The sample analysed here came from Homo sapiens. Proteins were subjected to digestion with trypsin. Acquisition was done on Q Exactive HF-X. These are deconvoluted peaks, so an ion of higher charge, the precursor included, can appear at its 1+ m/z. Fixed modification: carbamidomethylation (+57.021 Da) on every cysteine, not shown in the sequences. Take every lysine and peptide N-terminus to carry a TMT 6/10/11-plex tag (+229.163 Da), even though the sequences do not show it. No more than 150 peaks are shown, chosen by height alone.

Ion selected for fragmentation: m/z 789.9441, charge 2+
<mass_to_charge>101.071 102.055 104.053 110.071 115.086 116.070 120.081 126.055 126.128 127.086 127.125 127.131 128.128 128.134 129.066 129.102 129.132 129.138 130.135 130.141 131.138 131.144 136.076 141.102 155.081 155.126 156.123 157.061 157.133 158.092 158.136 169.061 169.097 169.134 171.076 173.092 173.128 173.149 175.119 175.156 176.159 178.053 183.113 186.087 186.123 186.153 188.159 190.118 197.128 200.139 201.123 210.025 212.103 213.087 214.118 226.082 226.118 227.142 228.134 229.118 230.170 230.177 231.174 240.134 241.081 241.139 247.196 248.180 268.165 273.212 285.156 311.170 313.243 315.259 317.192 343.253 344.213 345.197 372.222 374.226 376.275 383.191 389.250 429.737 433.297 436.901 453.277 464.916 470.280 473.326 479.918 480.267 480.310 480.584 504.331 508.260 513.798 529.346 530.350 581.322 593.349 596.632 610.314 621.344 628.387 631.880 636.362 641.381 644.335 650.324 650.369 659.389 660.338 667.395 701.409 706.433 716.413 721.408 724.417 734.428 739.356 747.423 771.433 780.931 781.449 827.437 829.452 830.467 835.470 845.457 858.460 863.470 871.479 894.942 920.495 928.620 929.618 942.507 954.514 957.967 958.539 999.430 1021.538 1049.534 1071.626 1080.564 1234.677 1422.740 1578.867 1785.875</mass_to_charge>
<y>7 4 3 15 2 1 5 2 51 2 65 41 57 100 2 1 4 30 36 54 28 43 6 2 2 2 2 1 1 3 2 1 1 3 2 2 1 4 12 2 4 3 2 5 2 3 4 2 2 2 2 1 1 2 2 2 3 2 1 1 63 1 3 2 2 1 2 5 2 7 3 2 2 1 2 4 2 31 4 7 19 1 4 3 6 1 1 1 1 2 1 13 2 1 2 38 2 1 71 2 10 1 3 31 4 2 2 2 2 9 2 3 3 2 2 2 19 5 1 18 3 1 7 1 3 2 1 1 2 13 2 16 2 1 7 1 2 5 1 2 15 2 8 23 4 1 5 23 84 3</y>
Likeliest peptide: DYILEGEPGK (99%)
Chemical formula: C66[13C]8H117N13[15N]2O22 | Theoretical neutral mass: 1577.8707 Da | Precursor mass error: +1.9 ppm | Matched intensity: 77% | Precursor neutral mass: 1577.874 Da
Assignments: y1 +K = 376.275; y2 +G = 433.297; y3 +P = 530.350; y4 +E = 659.389; y5 +G = 716.413; y6 +E = 845.457; y7 +L = 958.539; y8 +I = 1071.626; y9 +Y = 1234.677; b1 +D = 345.197; b2 +Y = 508.260; b3 +I = 621.344; b4 +L = 734.428; b5 +E = 863.470; b6 +G = 920.495; b7 +E = 1049.534; y4-H2O = 641.381; a2 = 480.267; a3 = 593.349; a4 = 706.433; a5 = 835.470; a7 = 1021.538; prec-H2O 2+ = 780.931; prec = 1578.867; internal PG-CO = 127.086; internal PG = 155.081; imm(E) = 102.055; imm(Y) = 136.076; intact tag = 230.170; reporter = 126.128; reporter = 127.125; reporter = 127.131; reporter = 128.128; reporter = 128.134; reporter = 129.132; reporter = 129.138; reporter = 130.135; reporter = 130.141; reporter = 131.138; reporter = 131.144; intact tag isotope = 231.174